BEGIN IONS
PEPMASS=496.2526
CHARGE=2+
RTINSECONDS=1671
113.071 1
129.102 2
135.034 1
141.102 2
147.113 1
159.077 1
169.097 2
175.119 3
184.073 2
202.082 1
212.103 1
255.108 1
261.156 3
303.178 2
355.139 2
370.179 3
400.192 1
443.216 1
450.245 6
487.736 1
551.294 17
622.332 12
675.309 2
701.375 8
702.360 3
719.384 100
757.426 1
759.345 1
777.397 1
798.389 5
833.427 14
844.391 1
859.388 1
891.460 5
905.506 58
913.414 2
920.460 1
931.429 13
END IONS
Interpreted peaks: 175.119 is y1+, 303.178 is y2+, 450.245 is y3+, 551.294 is y4+, 622.332 is y5+, 719.384 is y6+, 833.427 is y7+, 920.460 is y8+, 159.077 is b2+, 701.375 is y6-H2O+, 702.360 is y6-NH3+, 255.108 is b3-H2O+, 487.736 is precursor-NH3++, 141.102 is internal PA-CO, 169.097 is internal PA, 184.073 is internal SN-H2O, 202.082 is internal SN, 212.103 is internal NP
Proposed peptides:
1) ASNPATFQR	99%
Formula: C42H66N14O14; Theoretical neutral mass: 990.4883 Da; Mass error: +2.4 ppm; Bonds covered: 8 of 8; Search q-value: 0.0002; Protein match: Decreased expression in renal and prostate cancer protein (DERPC, P0CG12); Location: 379-387; Measured neutral mass: 990.491 Da

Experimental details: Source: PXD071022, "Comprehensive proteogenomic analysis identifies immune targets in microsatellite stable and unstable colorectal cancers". Source organism: Homo sapiens. Recorded for this sample: material: primary tumor tissue (colon); clinical group: gastrointestinal stromal tumor; extract: HLA class I peptides (W6/32 immunoprecipitation). Data were acquired on peptides that had not been treated with a protease. Source instrument: Orbitrap Ascend.